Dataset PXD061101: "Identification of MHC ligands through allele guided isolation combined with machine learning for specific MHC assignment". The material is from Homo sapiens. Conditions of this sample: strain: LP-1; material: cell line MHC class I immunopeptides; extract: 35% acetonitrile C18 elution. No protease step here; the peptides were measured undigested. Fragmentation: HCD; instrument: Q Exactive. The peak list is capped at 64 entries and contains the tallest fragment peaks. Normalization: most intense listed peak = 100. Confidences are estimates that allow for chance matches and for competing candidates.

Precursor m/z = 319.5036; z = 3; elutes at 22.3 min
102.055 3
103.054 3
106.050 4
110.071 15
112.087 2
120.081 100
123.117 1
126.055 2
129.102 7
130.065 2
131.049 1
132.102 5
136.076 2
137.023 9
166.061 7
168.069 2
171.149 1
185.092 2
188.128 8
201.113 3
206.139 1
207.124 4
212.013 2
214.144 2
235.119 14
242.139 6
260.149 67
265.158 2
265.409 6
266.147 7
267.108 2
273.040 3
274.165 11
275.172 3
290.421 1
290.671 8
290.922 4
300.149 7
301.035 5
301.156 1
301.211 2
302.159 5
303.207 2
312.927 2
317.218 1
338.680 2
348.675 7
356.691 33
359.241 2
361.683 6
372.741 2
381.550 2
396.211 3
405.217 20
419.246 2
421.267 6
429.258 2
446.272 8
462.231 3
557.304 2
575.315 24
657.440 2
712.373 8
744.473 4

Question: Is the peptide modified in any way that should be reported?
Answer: No reportable modification.

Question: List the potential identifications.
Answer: FPHESARL [very strong]

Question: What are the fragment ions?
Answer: [(120.081, "immonium F"), (356.691, "y6(2+)"), (575.315, "y5"), (405.217, "y7(2+)"), (110.071, "immonium H"), (235.119, "internal PH"), (446.272, "y4"), (712.373, "y6"), (132.102, "y1"), (207.124, "internal PH-CO"), (396.211, "y7-H2O(2+)"), (102.055, "immonium E"), (557.304, "y5-H2O"), (359.241, "y3"), (267.108, "internal HE"), (112.087, "immonium R-NH3")]

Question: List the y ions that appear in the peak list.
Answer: y1, y3, y4, y5, y6 and y7.

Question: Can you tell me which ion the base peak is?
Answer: At m/z 120.081: immonium F, corresponding to the immonium ion of phenylalanine.

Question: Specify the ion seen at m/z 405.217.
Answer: Identity of m/z 405.217: y7(2+) - the last 7 residues (PHESARL), charge 2+.

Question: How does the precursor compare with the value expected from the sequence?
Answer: Theory gives m/z 319.5031; the error is then +1.5 ppm.